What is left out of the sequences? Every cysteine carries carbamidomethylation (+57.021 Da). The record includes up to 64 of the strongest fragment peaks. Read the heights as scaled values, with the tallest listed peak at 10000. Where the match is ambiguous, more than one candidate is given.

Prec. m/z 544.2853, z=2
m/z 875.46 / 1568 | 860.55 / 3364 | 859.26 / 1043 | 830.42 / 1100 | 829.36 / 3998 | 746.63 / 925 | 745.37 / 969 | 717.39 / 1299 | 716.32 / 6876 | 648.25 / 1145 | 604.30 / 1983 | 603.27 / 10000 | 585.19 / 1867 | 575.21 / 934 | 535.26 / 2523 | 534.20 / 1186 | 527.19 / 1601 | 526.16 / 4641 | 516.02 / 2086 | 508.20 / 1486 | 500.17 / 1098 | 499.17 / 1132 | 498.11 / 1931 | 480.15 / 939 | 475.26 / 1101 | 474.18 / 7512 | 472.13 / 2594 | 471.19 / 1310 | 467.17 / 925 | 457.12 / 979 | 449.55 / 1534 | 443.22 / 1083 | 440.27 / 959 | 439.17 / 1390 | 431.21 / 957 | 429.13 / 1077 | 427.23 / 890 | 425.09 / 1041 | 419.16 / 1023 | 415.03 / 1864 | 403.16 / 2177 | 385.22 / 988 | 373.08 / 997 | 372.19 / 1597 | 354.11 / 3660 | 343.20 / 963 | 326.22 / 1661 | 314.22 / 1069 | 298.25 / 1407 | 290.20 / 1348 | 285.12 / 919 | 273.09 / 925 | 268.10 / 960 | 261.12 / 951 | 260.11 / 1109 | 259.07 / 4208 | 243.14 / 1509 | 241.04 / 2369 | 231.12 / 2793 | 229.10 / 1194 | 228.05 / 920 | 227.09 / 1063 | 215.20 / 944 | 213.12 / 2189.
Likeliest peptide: EELLEAIDR
Conf.: very strong, 99%
Molecular formula: C46H78N12O18; Share of listed intensity explained: 49%; Bonds covered: 6 of 8; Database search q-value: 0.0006; From protein: Probable xanthine dehydrogenase subunit D (pucD, O32144); Position in protein: 730-738; Precursor neutral mass: 1086.556 Da; Residues whose order the peaks leave open: D8-R9
Assigned peaks: 231.12 [a2], 241.04 [b2-H2O], 259.07 [b2], 273.09 [y2-NH3], 290.20 [y2], 354.11 [b3-H2O], 372.19 [b3], 403.16 [y3], 467.17 [b4-H2O], 474.18 [y4], 475.26 [y4 M+1], 535.26 [p-H2O++], 585.19 [y5-H2O], 603.27 [y5], 604.30 [y5 M+1], 716.32 [y6], 717.39 [y6 M+1], 829.36 [y7], 830.42 [y7 M+1]

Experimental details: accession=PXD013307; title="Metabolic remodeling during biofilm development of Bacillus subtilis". The biological source of the sample is Bacillus subtilis subsp. subtilis NCIB 3610 = ATCC 6051 = DSM 10. Cell pellets lysed in 6 M guanidine HCl with heating, methanol precipitation, reduction/alkylation (TCEP/CAA) in urea, overnight trypsin digestion, Strata-X desalting; peptides analysed by nanoLC-MS/MS on Orbitrap instruments. Recorded for this sample: strain: NCIB 3610; material: pellicle biofilm cells; time: 32 h. Protein digestion was performed with trypsin. The peptide ions were fragmented by HCD. Fragment tolerance: 0.5 m/z.